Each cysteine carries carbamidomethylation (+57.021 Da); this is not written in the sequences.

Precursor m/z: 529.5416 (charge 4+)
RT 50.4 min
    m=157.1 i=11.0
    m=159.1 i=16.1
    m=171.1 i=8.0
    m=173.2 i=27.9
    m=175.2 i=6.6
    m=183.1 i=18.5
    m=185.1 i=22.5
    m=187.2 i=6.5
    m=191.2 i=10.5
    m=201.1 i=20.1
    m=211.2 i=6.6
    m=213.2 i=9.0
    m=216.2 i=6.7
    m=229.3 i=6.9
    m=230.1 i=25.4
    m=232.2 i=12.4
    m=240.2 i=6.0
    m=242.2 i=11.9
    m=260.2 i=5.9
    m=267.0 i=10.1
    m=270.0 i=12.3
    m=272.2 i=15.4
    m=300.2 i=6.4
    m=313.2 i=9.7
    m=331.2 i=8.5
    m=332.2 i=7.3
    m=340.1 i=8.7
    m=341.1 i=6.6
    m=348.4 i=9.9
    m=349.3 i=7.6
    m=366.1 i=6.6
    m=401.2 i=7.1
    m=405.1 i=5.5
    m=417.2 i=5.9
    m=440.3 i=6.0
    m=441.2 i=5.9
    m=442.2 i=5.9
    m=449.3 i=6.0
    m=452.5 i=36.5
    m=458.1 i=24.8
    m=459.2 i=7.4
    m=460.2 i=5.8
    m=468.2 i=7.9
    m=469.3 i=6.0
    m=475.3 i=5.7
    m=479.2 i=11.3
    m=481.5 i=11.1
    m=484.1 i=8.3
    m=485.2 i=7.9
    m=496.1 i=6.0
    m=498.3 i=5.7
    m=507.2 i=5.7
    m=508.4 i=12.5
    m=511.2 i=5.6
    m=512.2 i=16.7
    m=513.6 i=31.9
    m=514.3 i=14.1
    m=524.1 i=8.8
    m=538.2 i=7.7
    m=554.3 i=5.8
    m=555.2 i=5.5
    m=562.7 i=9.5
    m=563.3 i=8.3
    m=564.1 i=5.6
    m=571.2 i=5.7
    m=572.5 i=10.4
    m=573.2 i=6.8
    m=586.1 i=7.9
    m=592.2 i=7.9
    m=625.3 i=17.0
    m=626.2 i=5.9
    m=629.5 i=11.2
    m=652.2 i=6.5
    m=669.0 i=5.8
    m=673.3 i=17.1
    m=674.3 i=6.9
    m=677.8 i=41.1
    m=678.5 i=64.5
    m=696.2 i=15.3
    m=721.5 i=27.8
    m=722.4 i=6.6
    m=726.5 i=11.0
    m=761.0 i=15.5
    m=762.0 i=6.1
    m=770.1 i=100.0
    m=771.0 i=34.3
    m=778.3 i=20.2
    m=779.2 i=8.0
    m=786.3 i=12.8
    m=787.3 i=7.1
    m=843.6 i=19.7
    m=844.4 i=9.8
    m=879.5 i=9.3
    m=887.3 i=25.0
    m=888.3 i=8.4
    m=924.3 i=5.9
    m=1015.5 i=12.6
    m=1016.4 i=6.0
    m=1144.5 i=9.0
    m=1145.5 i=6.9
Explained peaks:
ion	m/z
y2	232.2
y4	458.1
y5	586.1
y6	673.3
y7	786.3
y8	887.3
y9	1015.5
y9^2+	508.4
y10	1144.5
y11^2+	629.5
y12^2+	677.8
y12^3+	452.5
y13^3+	481.5
y14^2+	770.1
y14^3+	513.6
y15^2+	843.6
y15^3+	562.7
b2	201.1
b3-H2O	270.0
y13^2+ or b14^2+	721.5
y4 M+1	459.2
y7 M+1	787.3
y8 M+1	888.3
y9 M+1	1016.4
y10 M+1	1145.5
First choice: VTSAAFPSPIEKTISKPEGR 0.99
Mods: none; Backbone bonds with an ion: 14 of 19; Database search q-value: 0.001; Measured neutral mass: 2114.137 Da; Order not fixed by the main ion series: V1-T2, S3-A5, P17-E18, G19-R20

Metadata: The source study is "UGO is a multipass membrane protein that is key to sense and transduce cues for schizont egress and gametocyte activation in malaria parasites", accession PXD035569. In terms of species, the sample is from Plasmodium berghei ANKA. Sample conditions: strain: ANKA; material: purified gametocytes; extract: co-immunoprecipitation, on-bead trypsin digest. The protein sample was treated with trypsin for digestion. The experiment used Orbitrap Fusion Lumos as its mass spectrometer. Fragment masses are of low resolution, good to about 0.5 m/z.